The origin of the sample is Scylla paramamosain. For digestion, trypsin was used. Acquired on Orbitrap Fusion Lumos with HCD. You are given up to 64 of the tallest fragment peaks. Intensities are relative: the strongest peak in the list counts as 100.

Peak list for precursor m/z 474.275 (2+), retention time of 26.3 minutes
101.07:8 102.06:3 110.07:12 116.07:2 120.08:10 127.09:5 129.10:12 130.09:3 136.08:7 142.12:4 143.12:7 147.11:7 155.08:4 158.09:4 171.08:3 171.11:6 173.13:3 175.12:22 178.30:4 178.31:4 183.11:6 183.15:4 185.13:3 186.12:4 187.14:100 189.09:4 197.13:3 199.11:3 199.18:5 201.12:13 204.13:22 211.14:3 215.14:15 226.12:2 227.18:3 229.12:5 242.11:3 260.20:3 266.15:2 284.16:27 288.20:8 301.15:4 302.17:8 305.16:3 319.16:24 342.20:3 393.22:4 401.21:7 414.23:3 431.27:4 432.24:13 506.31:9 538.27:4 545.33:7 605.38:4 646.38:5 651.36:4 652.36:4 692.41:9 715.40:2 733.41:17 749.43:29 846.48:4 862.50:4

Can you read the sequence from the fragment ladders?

With a charge of 2+, the precursor at m/z 474.275 amounts to 946.535 Da as a neutral molecule.

Take water plus a proton (19.018) as the start and read the y series from the C-terminus:
y1 147.11: +128.09 = K
y2 204.13: +57.02 = G
y3 319.16: +115.03 = D
y4 432.24: +113.08 = L/I
y5 545.33: +113.09 = L/I
y6 646.38: +101.05 = T
y7 733.41: +87.03 = S
y8 846.48: +113.07 = L/I
Step from the final y ion to the whole peptide (MH+): 101.06 = T

The b series is read from the N-terminus and starts from a proton (1.007):
b2 215.14: +214.13 = a gap consistent with L/I + T
b3 302.17: +87.03 = S

Assigned peptide TLSTLIDGK, theoretical mass 946.534 Da. The mass differences alone cannot distinguish L from I.

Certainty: 99%
Ion assignments: 147.11 y1; 204.13 y2; 319.16 y3; 432.24 y4; 545.33 y5; 646.38 y6; 733.41 y7; 846.48 y8; 215.14 b2; 302.17 b3; 129.10 y1-H2O; 130.09 y1-NH3; 186.12 y2-H2O; 301.15 y3-H2O; 414.23 y4-H2O; 715.40 y7-H2O; 197.13 b2-H2O; 284.16 b3-H2O; 187.14 a2; 171.08 int(ST-H2O); 173.13 int(LS-CO); 183.11 int(LS-H2O); 189.09 int(ST); 199.18 int(LI-CO); 201.12 int(LS); 227.18 int(LI); 229.12 int(ID); 342.20 int(LID)